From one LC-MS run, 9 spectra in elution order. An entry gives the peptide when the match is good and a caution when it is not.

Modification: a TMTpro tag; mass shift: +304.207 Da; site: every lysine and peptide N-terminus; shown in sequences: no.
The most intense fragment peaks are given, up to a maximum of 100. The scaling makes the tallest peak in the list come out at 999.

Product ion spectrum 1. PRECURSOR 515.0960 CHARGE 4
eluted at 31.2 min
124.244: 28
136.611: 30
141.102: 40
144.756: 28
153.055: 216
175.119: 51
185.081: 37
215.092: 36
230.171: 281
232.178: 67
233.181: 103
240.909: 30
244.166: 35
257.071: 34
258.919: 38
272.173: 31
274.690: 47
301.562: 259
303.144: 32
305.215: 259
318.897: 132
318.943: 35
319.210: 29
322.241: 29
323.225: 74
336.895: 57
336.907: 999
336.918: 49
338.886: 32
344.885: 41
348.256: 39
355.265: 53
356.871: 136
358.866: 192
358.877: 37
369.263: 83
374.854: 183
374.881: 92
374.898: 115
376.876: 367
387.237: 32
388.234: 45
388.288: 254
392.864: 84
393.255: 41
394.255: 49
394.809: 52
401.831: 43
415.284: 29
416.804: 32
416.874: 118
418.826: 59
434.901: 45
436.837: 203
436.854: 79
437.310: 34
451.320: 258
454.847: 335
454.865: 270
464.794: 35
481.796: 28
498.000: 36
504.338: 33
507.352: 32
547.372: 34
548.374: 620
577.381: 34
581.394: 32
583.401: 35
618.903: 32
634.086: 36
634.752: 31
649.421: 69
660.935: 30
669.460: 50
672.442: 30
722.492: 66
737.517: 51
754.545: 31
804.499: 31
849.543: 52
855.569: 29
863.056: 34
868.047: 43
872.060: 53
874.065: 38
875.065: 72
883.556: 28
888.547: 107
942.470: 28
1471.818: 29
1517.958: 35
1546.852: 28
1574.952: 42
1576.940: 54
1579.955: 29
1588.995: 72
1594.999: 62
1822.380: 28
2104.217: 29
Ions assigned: y2++ (274.69), intact tag (305.22), b1++ (369.26), y1 (451.32), y2 (548.37), y3 (649.42), y7++ (660.94), b4++ (669.46), b1 (737.52), y6 (888.55)
Possible identities:
1. KKPAATPK [fairly confident]
Calculated monoisotopic mass: 2056.3515 Da; Precursor mass error: +1.7 ppm; Intensity explained: 18%

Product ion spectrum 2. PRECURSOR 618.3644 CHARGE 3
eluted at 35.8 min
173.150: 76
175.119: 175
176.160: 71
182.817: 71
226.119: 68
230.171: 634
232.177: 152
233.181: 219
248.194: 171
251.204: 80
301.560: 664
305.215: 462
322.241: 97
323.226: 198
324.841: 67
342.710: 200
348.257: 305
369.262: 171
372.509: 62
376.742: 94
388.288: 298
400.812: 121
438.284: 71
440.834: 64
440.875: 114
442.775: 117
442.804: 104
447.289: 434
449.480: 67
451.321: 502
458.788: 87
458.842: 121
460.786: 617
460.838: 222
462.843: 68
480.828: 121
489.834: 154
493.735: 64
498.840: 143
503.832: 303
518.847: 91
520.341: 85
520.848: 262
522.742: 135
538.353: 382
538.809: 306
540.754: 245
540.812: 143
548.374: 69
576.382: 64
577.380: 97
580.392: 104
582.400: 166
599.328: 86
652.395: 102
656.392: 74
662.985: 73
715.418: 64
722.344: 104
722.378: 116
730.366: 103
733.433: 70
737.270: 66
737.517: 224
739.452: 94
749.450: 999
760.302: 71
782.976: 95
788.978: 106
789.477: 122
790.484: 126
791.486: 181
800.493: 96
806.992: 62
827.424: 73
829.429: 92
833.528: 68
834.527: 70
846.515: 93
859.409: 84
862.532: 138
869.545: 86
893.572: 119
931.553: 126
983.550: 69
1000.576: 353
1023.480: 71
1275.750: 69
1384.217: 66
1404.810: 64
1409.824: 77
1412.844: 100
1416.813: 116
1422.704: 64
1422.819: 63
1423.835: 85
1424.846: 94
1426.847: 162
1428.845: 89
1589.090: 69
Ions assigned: intact tag (305.22), b1++ (369.26), b3-H3PO4++ (447.29), y1 (451.32), b4-H3PO4++ (503.83), y2-H2O (520.34), y2 (538.35), y3 (652.40), b1 (737.52), y4 (749.45), y5 (862.53), b3-H3PO4 (893.57), y6-H3PO4 (931.55)
Possible identities:
1. KSS[+79.9663]LPNSK [fairly confident]
Calculated monoisotopic mass: 1852.0641 Da; Precursor mass error: +3.9 ppm; Intensity explained: 26%

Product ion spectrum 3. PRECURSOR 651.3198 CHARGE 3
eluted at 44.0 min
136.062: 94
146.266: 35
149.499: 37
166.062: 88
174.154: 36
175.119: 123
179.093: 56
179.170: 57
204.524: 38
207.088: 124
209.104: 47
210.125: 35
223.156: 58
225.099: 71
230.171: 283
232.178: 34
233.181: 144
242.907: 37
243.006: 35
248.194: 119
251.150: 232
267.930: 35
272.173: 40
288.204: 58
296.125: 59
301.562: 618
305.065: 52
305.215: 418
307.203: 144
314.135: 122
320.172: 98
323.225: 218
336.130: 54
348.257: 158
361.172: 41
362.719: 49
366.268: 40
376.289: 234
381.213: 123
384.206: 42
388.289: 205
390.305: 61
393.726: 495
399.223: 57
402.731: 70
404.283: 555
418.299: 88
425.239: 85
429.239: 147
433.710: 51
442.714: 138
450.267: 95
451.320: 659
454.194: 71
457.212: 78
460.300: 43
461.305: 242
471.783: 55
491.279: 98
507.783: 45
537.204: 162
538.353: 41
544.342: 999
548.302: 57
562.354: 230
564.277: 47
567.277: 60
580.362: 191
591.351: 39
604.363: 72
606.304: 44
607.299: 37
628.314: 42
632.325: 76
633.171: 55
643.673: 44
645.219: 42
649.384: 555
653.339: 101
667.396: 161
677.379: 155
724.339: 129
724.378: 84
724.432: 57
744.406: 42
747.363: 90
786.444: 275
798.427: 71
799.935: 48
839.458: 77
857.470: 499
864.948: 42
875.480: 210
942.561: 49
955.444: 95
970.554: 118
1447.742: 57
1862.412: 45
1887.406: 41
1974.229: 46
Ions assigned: int(IH-CO) (223.16), int(IH) (251.15), int(PTD-H2O) (296.13), int(HS[+79.9663]) (305.07), intact tag (305.22), int(PTD) (314.14), a1 (376.29), y4-H3PO4++ (393.73), b1 (404.28), y4-H2O++ (433.71), y4++ (442.71), y5-H3PO4++ (450.27), y1 (451.32), b2 (461.31), y6-H3PO4++ (507.78), b3-H3PO4 (544.34), y2-H2O (562.35), int(PTDIH) (564.28), y2 (580.36), y7++ (607.30), y3-H3PO4 (649.38), y3 (747.36), y4-H3PO4 (786.44), b6-H3PO4 (857.47), b6 (955.44), b7-H3PO4 (970.55)
Possible identities:
1. VGT[+79.9663]PTDIHS[+79.9663]EK [fairly confident]
2. VGTPT[+79.9663]DIHS[+79.9663]EK [doubtful]
Calculated monoisotopic mass: 1950.9350 Da; Precursor mass error: +1.3 ppm; Intensity explained: 51%; Organism: Mus musculus

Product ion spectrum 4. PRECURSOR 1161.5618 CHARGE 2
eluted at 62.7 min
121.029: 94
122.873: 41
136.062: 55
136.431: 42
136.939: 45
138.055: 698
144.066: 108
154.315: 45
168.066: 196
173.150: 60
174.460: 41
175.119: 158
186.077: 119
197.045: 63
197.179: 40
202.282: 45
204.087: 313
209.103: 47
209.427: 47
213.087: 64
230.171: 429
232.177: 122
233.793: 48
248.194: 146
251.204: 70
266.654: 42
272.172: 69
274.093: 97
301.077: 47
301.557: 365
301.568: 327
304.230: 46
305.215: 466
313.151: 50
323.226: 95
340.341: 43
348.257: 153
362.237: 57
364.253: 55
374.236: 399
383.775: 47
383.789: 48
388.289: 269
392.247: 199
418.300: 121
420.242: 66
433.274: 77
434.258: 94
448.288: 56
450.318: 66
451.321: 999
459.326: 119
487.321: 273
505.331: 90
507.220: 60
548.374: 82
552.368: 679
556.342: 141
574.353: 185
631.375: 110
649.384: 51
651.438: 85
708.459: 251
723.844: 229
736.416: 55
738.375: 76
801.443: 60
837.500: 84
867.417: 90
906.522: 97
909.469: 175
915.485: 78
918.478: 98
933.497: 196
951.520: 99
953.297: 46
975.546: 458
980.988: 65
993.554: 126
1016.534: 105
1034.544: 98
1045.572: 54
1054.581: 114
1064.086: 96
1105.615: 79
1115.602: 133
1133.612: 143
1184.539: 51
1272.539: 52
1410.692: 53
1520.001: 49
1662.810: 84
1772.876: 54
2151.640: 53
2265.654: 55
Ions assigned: intact tag (305.22), a1 (364.25), b1 (392.25), y1 (451.32), b2-H2O (487.32), b2 (505.33), y2 (552.37), b3-H2O (574.35), b4-H2O (631.38), b4 (649.38), y3 (651.44), y4 (708.46), b5 (736.42), y5 (837.50), y6-H3PO4 (906.52), b7-H2O (933.50), y7-H3PO4 (993.55), b8-H3PO4 (1034.54), b9-H3PO4 (1133.61)
Possible identities:
1. SLSGSTNT[+79.9663]VSS[+79.9663]EGVTK [tentative]
2. SLSGST[+79.9663]NTVSS[+79.9663]EGVTK [doubtful]
3. SLSGSTNT[+79.9663]VS[+79.9663]SEGVTK [doubtful]
Organism: Mus musculus

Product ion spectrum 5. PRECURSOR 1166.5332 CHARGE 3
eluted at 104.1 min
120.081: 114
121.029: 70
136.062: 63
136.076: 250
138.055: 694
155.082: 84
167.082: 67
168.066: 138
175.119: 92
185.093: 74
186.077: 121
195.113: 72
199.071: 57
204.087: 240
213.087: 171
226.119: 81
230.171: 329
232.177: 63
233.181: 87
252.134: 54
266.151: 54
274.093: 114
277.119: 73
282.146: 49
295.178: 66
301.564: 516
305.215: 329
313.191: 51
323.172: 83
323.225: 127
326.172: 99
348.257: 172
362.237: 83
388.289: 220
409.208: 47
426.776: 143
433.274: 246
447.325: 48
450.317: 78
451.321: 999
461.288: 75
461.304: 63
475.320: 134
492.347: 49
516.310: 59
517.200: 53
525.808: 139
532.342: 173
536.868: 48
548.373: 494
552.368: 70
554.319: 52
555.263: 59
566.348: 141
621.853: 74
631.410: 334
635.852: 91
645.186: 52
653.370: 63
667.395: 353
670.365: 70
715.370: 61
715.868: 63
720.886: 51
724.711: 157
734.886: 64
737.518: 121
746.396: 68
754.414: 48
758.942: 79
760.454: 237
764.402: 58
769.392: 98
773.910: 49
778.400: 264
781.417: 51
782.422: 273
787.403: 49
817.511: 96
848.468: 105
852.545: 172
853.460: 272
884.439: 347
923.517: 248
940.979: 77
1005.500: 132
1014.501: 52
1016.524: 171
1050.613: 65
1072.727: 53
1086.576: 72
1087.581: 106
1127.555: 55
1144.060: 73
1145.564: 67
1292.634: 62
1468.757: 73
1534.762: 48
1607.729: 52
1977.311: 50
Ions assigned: Imm-F (120.08), Imm-Y (136.08), intact tag (305.22), int(PDL) (326.17), b2++ (426.78), y1 (451.32), b3-H3PO4++ (461.29), b4-H3PO4++ (525.81), b5-H3PO4++ (554.32), y2 (566.35), b6-H3PO4++ (635.85), y3 (667.40), b1 (737.52), y4 (782.42), b2 (852.55), y5 (853.46), y6 (1016.52), b4-H3PO4 (1050.61), y7-H2O (1127.56), y7 (1145.56), y8 (1292.63), y10 (1534.76)
Possible identities:
1. KDS[+79.9663]EGYSES[+79.9663]PDLEFEYADTDK [leaning]
2. KDS[+79.9663]EGYS[+79.9663]ESPDLEFEYADTDK [doubtful]
Organism: Mus musculus

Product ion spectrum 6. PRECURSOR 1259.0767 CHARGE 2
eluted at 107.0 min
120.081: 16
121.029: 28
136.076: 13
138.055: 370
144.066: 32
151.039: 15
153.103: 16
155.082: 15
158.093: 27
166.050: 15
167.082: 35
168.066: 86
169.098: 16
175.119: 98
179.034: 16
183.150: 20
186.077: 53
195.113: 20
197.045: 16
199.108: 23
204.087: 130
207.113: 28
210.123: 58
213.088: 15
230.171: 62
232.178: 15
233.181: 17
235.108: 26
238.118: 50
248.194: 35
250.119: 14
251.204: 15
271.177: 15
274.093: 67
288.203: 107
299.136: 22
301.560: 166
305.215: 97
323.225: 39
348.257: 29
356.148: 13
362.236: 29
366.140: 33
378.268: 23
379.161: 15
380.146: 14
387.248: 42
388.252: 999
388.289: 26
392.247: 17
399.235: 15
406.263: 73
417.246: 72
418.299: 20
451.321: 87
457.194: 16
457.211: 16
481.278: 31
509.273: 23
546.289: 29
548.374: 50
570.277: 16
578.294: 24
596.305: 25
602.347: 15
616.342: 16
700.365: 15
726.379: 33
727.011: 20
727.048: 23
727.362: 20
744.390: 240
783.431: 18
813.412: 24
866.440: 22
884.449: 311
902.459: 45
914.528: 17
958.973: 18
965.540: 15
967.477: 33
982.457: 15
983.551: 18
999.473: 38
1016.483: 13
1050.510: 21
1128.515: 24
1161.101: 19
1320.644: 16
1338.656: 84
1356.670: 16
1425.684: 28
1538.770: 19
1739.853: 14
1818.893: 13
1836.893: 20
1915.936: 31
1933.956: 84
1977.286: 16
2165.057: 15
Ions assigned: y1-NH3 (158.09), y1 (175.12), y2-NH3 (271.18), y2 (288.20), int(PSN) (299.14), intact tag (305.22), y3-H2O (399.24), y3 (417.25), int(PTEE) (457.19), int(PPSNL) (509.27), y4 (546.29), int(PTEEL) (570.28), int(PPSNLS) (596.31), y6-H2O (726.38), y6-NH3 (727.36), y6 (744.39), b5-H3PO4 (783.43), y7-H3PO4 (813.41), y8-H3PO4 (884.45), y18-H3PO4++ (967.48), b7-H3PO4 (983.55), y9-H3PO4 (999.47), y10-H3PO4 (1128.52), y12-H3PO4 (1338.66), y13-H3PO4 (1425.68), y14-H3PO4 (1538.77), y16-H3PO4 (1739.85), y17-H3PO4 (1836.89), y18-H3PO4 (1933.96)
Possible identities:
1. T[+79.9663]PPSNLSPIEDAS[+79.9663]PTEELR [confident]
Calculated monoisotopic mass: 2516.1409 Da; Precursor mass error: -0.8 ppm; Intensity explained: 31%

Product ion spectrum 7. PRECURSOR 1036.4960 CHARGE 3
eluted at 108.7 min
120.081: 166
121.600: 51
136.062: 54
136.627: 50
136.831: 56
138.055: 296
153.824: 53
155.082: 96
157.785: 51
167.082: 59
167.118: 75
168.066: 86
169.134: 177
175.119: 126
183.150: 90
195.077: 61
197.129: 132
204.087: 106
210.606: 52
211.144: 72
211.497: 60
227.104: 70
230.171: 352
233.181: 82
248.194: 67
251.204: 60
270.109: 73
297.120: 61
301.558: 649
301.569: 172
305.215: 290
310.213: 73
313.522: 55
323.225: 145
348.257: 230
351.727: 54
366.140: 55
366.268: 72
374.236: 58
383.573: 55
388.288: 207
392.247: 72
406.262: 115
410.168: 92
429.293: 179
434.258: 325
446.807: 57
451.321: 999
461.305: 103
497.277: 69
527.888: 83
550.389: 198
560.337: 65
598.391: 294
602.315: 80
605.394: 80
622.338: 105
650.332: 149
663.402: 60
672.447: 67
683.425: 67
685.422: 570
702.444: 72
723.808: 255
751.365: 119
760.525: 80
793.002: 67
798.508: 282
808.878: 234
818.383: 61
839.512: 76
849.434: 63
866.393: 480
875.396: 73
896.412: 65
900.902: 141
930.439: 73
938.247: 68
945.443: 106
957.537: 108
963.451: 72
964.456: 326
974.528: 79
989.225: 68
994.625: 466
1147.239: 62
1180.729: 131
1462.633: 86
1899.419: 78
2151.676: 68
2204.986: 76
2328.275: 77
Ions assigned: Imm-F (120.08), intact tag (305.22), int(PVI) (310.21), a1 (406.26), b1 (434.26), y1 (451.32), y2 (598.39), a3 (622.34), b3 (650.33), y3 (685.42), y4 (798.51), b5 (849.43), b6 (964.46), y6 (994.63), y8 (1180.73)
Possible identities:
1. ESEAQDS[+79.9663]VS[+79.9663]RGSDDSVPVISFK [doubtful]
2. ESEAQDS[+79.9663]VSRGS[+79.9663]DDSVPVISFK [doubtful]
3. ESEAQDSVS[+79.9663]RGS[+79.9663]DDSVPVISFK [doubtful]
4. ESEAQDS[+79.9663]VSRGSDDS[+79.9663]VPVISFK [doubtful]

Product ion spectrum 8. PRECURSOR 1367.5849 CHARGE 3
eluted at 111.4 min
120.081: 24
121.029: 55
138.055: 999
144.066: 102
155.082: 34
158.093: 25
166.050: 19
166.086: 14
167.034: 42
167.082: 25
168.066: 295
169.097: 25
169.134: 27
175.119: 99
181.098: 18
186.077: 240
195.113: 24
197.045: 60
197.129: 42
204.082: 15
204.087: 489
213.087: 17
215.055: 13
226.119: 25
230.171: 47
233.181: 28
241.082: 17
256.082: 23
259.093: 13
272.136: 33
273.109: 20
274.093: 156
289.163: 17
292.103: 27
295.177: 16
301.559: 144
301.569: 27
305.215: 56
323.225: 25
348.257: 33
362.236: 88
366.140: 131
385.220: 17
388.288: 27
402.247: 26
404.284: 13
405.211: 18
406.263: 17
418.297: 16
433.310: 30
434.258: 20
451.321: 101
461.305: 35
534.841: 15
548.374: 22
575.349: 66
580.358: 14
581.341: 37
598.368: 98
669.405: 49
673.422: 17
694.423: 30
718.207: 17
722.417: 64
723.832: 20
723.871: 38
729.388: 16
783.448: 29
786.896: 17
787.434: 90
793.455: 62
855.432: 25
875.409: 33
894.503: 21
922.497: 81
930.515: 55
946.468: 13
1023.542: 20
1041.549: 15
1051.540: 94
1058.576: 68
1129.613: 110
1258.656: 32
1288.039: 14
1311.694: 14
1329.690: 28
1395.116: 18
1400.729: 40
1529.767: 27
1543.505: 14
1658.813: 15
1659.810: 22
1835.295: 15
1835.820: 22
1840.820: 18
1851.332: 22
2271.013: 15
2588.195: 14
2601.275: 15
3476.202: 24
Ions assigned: Imm-F (120.08), y1-NH3 (158.09), y1 (175.12), y2-NH3 (272.14), y2 (289.16), intact tag (305.22), b1 (362.24), y3-NH3 (385.22), y3 (402.25), a2 (433.31), b2 (461.31), b3 (575.35), y5-NH3 (581.34), y5 (598.37), y6 (669.41), a4 (694.42), b4 (722.42), y7 (783.45), b5 (793.46), a6 (894.50), b6 (922.50), y8 (930.52), a7 (1023.54), y10-NH3 (1041.55), b7 (1051.54), y10 (1058.58), y11 (1129.61), y12 (1258.66), y13-H2O (1311.69), y13 (1329.69), y14 (1400.73), y15 (1529.77), y16 (1658.81), y16 isotope (1659.81)
Possible identities:
1. GVNFAEEPMRS[+79.9663]DS[+79.9663]ENGEEEEAAEAGAFNAPVINR [fairly confident]
Calculated monoisotopic mass: 4099.7469 Da; Precursor mass error: -3.4 ppm; Intensity explained: 28%; Organism: Mus musculus

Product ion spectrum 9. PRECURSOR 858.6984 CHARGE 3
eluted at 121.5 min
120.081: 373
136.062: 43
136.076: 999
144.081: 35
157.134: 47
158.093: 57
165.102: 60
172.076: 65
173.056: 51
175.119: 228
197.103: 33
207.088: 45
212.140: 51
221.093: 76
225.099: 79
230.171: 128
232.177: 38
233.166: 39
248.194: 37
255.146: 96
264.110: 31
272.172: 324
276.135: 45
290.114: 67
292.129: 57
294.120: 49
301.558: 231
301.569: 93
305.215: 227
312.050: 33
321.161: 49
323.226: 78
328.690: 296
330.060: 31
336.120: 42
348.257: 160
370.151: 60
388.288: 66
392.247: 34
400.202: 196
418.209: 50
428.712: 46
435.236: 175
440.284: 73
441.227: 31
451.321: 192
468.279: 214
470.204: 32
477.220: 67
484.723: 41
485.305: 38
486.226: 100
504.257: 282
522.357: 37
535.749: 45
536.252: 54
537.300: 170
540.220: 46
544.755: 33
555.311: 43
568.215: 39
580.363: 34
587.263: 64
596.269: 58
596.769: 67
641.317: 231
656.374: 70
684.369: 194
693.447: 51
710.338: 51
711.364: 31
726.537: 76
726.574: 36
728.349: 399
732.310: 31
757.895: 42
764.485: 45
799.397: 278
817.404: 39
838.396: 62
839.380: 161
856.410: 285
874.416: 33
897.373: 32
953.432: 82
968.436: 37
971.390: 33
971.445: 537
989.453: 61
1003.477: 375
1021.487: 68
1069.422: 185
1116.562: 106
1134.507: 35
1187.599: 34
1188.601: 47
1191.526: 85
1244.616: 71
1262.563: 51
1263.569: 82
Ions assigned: Imm-F (120.08), Imm-Y (136.08), y1-NH3 (158.09), int(DG) (173.06), y1 (175.12), int(SH-CO) (197.10), int(SH-H2O) (207.09), int(YG) (221.09), int(SH) (225.10), y2-NH3 (255.15), y2 (272.17), int(FQ) (276.14), int(YGA) (292.13), intact tag (305.22), y5-H3PO4++ (321.16), int(GDY) (336.12), y5++ (370.15), y3-NH3 (418.21), y7-H3PO4++ (428.71), y3 (435.24), a1 (440.28), b1 (468.28), y4-H3PO4 (504.26), b2-H3PO4 (537.30), y5-H3PO4 (641.32), b3-H3PO4 (684.37), y6-H3PO4 (728.35), b4-H3PO4 (799.40), b5-H3PO4 (856.41), b4 (897.37), b6-H3PO4 (971.45), y8-H3PO4 (1003.48), b6 (1069.42), y9-H3PO4 (1116.56), b7-H3PO4 (1134.51), y10-H3PO4 (1187.60), y10-H3PO4 isotope (1188.60), b8-H3PO4 (1191.53), y11-H3PO4 (1244.62), b9-H3PO4 (1262.56)
Possible identities:
1. YS[+79.9663]FDGDYGALFQSHS[+79.9663]YPR [confident]
Calculated monoisotopic mass: 2573.0626 Da; Precursor mass error: +4.2 ppm; Intensity explained: 63%; Organism: Mus musculus

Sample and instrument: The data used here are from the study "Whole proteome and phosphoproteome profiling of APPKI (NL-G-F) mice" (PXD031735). Sample source (organism): Mus musculus. Sample details: material: brain. Peptides were produced with trypsin as the protease. Run on Q Exactive HF, fragmented with HCD.